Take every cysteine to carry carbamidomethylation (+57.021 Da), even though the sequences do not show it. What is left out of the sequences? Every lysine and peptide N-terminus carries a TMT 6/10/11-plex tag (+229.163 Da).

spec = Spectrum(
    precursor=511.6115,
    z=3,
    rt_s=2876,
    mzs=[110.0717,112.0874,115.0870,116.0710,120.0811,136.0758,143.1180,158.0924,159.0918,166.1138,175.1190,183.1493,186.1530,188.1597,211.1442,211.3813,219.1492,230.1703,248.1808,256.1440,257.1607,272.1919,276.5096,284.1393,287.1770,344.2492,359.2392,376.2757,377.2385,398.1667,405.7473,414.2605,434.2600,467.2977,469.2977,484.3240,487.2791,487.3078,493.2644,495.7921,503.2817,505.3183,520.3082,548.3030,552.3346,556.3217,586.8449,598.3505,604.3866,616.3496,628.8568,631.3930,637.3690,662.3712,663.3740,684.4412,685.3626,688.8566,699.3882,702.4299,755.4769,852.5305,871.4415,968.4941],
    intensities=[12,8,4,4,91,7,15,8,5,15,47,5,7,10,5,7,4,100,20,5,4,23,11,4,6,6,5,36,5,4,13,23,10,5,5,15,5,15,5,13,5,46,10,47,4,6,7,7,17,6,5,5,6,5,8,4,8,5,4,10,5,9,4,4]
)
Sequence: FGNPWELERR
Confidence: very strong
Next best: n/a
PTMs: only the fixed ones
Molecular formula: C67[13C]4H106N19[15N]O18
Theoretical neutral mass: 1531.8099 Da
Matched intensity: 46%
Cleavages seen: 6 of 9
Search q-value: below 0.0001
Observed mass: 1531.813 Da
Order not fixed by the main ion series: P4-E6, L7-E8
Annotation:
- immonium R-NH3, 112.0874
- immonium F, 120.0811
- y1-NH3, 158.0924
- immonium W, 159.0918
- y2++, 166.1138
- y1, 175.1190
- tag ion, 230.1703
- y4++, 287.1770
- b1, 377.2385
- b2, 434.2600
- y7++, 493.2644
- a3, 520.3082
- b3, 548.3030
- y4-NH3, 556.3217
- y5-NH3, 685.3626
- y6-NH3, 871.4415
- y7-NH3, 968.4941

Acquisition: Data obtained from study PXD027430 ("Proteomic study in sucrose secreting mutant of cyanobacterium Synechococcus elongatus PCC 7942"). Organism of origin: Synechococcus elongatus PCC 7942 = FACHB-805. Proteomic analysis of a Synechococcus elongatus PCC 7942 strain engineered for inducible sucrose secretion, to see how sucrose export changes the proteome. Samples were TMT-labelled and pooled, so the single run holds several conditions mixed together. Experimental condition: strain: PCC 7942. Cleaved with trypsin. Mass spectrometer: Q Exactive HF.